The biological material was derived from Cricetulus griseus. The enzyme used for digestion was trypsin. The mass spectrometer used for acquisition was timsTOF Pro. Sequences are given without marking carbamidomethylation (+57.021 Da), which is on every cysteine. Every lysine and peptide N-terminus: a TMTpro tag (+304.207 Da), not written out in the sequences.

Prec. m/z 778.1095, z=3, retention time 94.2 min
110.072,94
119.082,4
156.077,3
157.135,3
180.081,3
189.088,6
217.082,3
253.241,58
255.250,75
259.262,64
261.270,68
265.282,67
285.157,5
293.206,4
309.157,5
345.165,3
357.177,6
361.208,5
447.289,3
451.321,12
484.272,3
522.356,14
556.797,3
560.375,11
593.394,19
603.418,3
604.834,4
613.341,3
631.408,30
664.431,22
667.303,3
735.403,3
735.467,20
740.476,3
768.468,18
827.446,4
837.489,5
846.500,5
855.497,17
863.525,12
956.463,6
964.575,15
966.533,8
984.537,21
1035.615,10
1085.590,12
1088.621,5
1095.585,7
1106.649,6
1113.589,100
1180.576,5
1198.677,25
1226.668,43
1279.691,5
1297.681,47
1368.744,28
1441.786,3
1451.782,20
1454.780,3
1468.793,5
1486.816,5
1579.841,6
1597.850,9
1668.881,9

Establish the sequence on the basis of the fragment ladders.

The neutral mass of the precursor (m/z 778.1095, 3+) is 2331.307 Da.

y fragments, read from the C-terminus, starting with one water and one proton (19.018):
y1 451.321: +432.303 = K(+304.21)
y2 522.356: +71.035 = A
y3 593.394: +71.038 = A
y4 664.431: +71.037 = A
y5 735.467: +71.036 = A
y6 863.525: +128.058 = Q
y7 964.575: +101.050 = T
y8 1035.615: +71.040 = A
y9 1106.649: +71.034 = A
The whole peptide (MH+) lies 1225.66 above the last y ion, matching a stretch of undetermined residues

From a start of one proton (1.007), the b ions read from the N-terminal end:
b2 447.289: +446.282 = perhaps A + A, after taking off the terminal +304.21
b3 560.375: +113.086 = L/I
b4 631.408: +71.033 = A
b5 768.468: +137.060 = H
b6 855.497: +87.029 = S
b7 984.537: +129.040 = E
b8 1113.589: +129.052 = E
b9 1226.668: +113.079 = L/I
b11 1368.744: +142.076 = perhaps A + A
b13 1597.850: +229.106 = a mass that would fit Q + T
b14 1668.881: +71.031 = A

These singly charged ions give only part of the sequence: (446.282 Da)LAHSEELAATQAAAAK. I and L are not distinguished.

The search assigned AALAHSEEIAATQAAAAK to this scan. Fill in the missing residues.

446.282: [+304.2071]-AA, 446.281 by calculation
Total: 2331.304 Da calculated, 2331.307 Da from the precursor.

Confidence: 99%
Explained peaks: [(451.321, "y1"), (522.356, "y2"), (593.394, "y3"), (664.431, "y4"), (735.467, "y5"), (863.525, "y6"), (964.575, "y7"), (1035.615, "y8"), (1106.649, "y9"), (447.289, "b2"), (560.375, "b3"), (631.408, "b4"), (768.468, "b5"), (855.497, "b6"), (984.537, "b7"), (1113.589, "b8"), (1226.668, "b9"), (1368.744, "b11"), (735.403, "b12++"), (1597.850, "b13"), (1668.881, "b14"), (846.500, "y6-NH3"), (837.489, "b6-H2O"), (966.533, "b7-H2O"), (1095.585, "b8-H2O"), (604.834, "b9-H2O++"), (1279.691, "b10-H2O"), (1451.782, "b12-H2O"), (1579.841, "b13-H2O"), (603.418, "a4"), (740.476, "a5"), (1085.590, "a8"), (1198.677, "a9"), (189.088, "internal SE-CO"), (217.082, "internal SE"), (285.157, "internal AAAA"), (110.072, "imm. H")]